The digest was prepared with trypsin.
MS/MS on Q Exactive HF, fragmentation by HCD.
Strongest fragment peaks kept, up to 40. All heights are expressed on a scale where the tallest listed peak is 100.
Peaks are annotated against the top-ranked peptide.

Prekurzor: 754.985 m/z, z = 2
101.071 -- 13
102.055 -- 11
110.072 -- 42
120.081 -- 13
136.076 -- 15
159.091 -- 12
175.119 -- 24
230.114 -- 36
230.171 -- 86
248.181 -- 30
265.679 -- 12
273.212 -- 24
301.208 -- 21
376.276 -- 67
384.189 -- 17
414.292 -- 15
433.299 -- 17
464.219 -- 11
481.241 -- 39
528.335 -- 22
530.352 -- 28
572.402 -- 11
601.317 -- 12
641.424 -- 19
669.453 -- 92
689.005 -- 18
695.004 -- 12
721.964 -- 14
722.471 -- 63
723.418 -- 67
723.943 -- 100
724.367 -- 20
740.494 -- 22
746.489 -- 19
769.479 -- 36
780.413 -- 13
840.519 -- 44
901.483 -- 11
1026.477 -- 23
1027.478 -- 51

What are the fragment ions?
101.071 (immonium Q) | 230.171 (cleaved tag) | 273.212 (a1) | 301.208 (b1) | 376.276 (y1) | 414.292 (b2) | 528.335 (b3) | 572.402 (y3) | 641.424 (b4) | 669.453 (y4) | 740.494 (y5) | 769.479 (b5) | 840.519 (b6)

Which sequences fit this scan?
1) (tmt)-ALNLQAPPVK(tmt)	0.99

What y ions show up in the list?
y1, y3, y4 and y5.

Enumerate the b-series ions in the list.
b1, b2, b3, b4, b5 and b6.

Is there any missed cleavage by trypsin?
None present.